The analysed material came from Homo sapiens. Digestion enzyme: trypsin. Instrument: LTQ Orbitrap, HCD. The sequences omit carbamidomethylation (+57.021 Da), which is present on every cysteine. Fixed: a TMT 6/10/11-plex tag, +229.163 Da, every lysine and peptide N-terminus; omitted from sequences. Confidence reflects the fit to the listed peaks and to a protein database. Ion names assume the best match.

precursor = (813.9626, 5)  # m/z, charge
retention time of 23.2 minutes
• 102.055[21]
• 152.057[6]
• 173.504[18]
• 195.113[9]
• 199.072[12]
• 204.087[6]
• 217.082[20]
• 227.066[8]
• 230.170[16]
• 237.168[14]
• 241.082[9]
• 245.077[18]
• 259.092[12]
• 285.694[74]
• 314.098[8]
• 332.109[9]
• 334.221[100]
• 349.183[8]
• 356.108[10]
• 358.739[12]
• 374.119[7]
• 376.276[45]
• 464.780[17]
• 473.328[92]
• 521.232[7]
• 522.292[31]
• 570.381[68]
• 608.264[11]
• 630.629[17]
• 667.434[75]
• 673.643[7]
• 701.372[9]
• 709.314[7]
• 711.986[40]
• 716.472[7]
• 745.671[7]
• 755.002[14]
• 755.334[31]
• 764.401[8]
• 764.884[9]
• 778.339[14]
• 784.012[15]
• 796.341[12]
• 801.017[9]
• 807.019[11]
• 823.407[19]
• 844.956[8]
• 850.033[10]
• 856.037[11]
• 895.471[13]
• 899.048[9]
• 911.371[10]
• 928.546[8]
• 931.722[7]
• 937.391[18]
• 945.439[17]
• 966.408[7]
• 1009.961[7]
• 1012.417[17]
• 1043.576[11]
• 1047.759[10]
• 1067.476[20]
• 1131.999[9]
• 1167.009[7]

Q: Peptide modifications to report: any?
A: Modifications to report: none.

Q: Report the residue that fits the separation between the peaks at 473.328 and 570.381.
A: The observed gap, 97.053, agrees with the residue mass of proline (P), 97.053.

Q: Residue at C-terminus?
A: Lysine, i.e. K.

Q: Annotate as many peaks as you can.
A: 102.055 = immonium E, 195.113 = PP internal, 199.072 = ES-H2O internal, 217.082 = ES internal, 227.066 = DE-H2O internal, 230.170 = intact tag, 237.168 = y2 2+, 241.082 = EE-H2O internal, 245.077 = DE internal, 259.092 = EE internal, 285.694 = y3 2+, 314.098 = DES-H2O internal, 332.109 = DES internal, 334.221 = y4 2+, 356.108 = EDE-H2O internal, 358.739 = b2 2+, 374.119 = EDE internal, 376.276 = y1, 464.780 = b4 2+, 473.328 = y2, 522.292 = b5 2+, 570.381 = y3, 630.629 = b12 3+, 667.434 = y4, 673.643 = b13 3+, 701.372 = b8 2+, 711.986 = b14 3+, 716.472 = b2, 755.002 = b15 3+, 755.334 = b15 3+ isotope, 784.012 = b16 3+, 823.407 = b10 2+, 856.037 = b18 3+, 899.048 = b19 3+, 928.546 = b4, 937.391 = b20 3+, 945.439 = b12 2+, 966.408 = b21 3+, 1009.961 = b13 2+, 1043.576 = b5, 1047.759 = b23 3+, 1067.476 = b14 2+, 1131.999 = b15 2+, 1167.009 = b16-NH3 2+

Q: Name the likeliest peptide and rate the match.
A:
#1 KEPDDSRDEDEDEDESSEEDSEDEEPPPK (confidence 0.99)

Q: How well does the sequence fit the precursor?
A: Error +1.4 ppm vs. calculated m/z 813.9615.

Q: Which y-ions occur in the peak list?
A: y1, y2, y3 and y4.